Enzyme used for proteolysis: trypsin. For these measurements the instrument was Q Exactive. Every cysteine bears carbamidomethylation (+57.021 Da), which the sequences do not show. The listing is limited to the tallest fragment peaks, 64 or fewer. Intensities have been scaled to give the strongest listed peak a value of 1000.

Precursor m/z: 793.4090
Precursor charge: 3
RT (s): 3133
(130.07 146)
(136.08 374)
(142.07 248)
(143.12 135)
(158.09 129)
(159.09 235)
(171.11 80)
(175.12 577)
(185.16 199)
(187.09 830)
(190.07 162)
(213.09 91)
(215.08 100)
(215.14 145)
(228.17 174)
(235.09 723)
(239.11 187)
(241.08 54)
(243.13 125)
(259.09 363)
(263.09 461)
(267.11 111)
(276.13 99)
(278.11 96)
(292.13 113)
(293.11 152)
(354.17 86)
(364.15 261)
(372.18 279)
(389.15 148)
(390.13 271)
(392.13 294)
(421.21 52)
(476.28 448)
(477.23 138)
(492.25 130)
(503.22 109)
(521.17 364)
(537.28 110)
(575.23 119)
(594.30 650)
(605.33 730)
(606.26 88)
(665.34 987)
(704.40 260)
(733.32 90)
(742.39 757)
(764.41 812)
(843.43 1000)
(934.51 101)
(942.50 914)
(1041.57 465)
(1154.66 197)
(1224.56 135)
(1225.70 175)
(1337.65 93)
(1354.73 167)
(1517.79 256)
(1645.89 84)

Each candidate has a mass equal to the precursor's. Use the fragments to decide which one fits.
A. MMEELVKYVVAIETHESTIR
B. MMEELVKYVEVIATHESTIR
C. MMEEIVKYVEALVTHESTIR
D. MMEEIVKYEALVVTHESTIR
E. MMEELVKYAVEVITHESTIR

D = MMEEIVKYEALVVTHESTIR.

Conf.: very high
Assignments:
843.43: y7
942.50: y8
742.39: y6
605.33: y5
235.09: a2
175.12: y1
1041.57: y9
263.09: b2
476.28: y4
136.08: immonium Y
521.17: b4
259.09: int. EE
392.13: b3
372.18: int. EEI
390.13: int. MEE
364.15: int. YEA
1517.79: y13
1154.66: y10
239.11: int. TH
1225.70: y11
228.17: int. VK
1354.73: y12
293.11: int. YE
215.14: int. TI
477.23: int. YEAL
1224.56: b10
492.25: int. KYEA
158.09: y1-17
243.13: int. EI
267.11: int. HE
503.22: int. MEEI
1337.65: b11
733.32: b6
354.17: int. EEI-18
1645.89: y14
241.08: int. EE-18
421.21: int. KYE
Looks chimeric with: AGMEWYQTCSNNGLVAGFQSR [z=3] - b4 389.15, y4 537.28, b5 575.23, y5 594.30, y6 665.34, y7 764.41, y9 934.51